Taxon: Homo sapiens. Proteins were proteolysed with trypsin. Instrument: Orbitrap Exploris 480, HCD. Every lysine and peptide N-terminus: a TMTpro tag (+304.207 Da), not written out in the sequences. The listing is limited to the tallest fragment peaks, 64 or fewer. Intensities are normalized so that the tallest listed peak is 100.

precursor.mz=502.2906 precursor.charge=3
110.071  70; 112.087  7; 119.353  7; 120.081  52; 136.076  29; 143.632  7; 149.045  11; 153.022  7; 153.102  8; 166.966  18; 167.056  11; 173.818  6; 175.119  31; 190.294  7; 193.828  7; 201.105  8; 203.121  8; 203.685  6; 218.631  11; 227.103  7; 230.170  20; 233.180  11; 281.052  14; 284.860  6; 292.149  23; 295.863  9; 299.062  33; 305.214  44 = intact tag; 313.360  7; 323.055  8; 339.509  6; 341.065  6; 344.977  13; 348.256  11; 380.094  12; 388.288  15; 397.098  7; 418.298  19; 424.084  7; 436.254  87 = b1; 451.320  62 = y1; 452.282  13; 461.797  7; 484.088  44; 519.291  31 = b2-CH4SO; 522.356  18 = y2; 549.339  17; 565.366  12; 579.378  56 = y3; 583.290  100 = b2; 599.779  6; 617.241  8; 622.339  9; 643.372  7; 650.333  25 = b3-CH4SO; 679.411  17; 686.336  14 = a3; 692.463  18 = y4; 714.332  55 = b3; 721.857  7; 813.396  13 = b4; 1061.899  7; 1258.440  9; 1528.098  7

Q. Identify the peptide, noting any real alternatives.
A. MM[Oxidation]MVLGAK
Match confidence: 0.99

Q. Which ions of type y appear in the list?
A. y1, y2, y3 and y4.

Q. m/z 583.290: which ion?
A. The peak at m/z 583.290 belongs to b2, i.e. the first 2 residues (MM), charge 1+.

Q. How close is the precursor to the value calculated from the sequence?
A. The theoretical value, m/z 502.2897, yields a relative error of +1.8 ppm.